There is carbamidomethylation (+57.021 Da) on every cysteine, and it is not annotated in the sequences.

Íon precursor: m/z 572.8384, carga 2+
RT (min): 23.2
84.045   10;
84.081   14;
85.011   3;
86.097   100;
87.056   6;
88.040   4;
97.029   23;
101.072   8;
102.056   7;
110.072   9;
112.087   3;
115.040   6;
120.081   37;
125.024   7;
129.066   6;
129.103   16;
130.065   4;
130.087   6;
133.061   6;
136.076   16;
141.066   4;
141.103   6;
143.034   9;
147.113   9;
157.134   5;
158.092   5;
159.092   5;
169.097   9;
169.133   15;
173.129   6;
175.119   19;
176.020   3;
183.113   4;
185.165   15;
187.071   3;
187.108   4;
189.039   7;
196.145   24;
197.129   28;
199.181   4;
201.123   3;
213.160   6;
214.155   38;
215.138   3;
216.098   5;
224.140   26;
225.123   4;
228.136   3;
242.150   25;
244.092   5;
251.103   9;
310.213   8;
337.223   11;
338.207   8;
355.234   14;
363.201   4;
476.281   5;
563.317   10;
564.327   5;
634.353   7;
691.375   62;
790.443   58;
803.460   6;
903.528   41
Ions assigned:
  175.119 y1 +R
  363.201 y3 +ST
  476.281 y4 +I
  563.317 y5 +S
  634.353 y6 +A
  691.375 y7 +G
  790.443 y8 +V
  903.528 y9 +I
  242.150 b2 +QL
  355.234 b3 +I
  158.092 y1-NH3
  224.140 b2-H2O
  225.123 b2-NH3
  337.223 b3-H2O
  338.207 b3-NH3
  101.072 a1
  214.155 a2
  564.327 prec-NH3(2+)
  129.066 GA internal
  173.129 SI-CO internal
  183.113 SI-H2O internal
  185.165 IV-CO internal
  201.123 SI internal
  213.160 IV internal
  216.098 GAS internal
  228.136 VGA internal
  84.045 immonium Q-NH3
  86.097 immonium L/I
  112.087 immonium R-NH3
ID: QLIVGASISTR - confident, 99%
Theoretical neutral mass: 1143.6612 Da
Precursor error: +0.9 ppm
Intensity explained: 61%
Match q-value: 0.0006
Protein: Inosine-5'-monophosphate dehydrogenase (PF3D7_0920800, Q8I2U5)
Residues: 226-236
Protein's organism: Plasmodium falciparum
Residues whose order the peaks leave open: Q1-L2, S9-T10

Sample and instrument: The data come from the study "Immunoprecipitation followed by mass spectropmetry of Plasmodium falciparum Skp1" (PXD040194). In terms of species, the sample is from Plasmodium falciparum 3D7. Digestion: trypsin. Measured on Q Exactive HF (HCD).